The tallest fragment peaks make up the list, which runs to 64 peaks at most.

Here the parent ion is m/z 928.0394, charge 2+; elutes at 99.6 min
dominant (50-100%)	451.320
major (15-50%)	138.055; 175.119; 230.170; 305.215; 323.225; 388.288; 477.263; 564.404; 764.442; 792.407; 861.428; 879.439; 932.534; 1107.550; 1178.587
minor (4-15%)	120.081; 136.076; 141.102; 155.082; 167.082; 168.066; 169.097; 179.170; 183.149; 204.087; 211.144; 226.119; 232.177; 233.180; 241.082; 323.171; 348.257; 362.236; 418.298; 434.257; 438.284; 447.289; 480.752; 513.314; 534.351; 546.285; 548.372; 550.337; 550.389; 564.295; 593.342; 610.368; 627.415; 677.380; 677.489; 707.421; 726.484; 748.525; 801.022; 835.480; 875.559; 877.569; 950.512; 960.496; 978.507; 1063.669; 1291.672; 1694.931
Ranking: {"[TMTpro]-GDSLDSVEALIK[TMTpro]": "50%", "[TMTpro]-GDSLDSVEALLK[TMTpro]": "50%"}
Mass alone cannot separate the I and L versions.
Annotated peaks for the leading candidate:
305.215	intact tag
362.236	b1+
451.320	y1+
477.263	b2+
546.285	b3-H2O+
564.295	b3+
564.404	y2+
677.380	b4+
677.489	y3+
748.525	y4+
792.407	b5+
861.428	b6-H2O+
877.569	y5+
879.439	b6+
950.512	a7+
960.496	b7-H2O+
978.507	b7+
1063.669	y7+
1107.550	b8+
1178.587	b9+
1291.672	b10+

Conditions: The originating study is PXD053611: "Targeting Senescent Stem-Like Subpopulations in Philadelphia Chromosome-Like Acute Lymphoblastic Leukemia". The sample analysed here came from Mus musculus. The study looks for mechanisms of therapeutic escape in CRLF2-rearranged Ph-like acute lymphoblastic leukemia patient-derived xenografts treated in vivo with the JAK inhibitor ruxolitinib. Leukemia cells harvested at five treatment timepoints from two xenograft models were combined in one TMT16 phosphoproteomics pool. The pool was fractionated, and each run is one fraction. Experimental condition: run type: fraction series; material: leukemia cells from xenograft; health: CRLF2-rearranged Ph-like B-cell acute lymphoblastic leukemia; treatment: ruxolitinib in vivo; extract: TiO2 phosphopeptide enrichment; mixed channels: ruxolitinib 0, 3, 7, 28, 56 days in two xenograft models; fraction: 19. Enzyme used for proteolysis: trypsin. MS instrument: Q Exactive HF | fragmentation: HCD.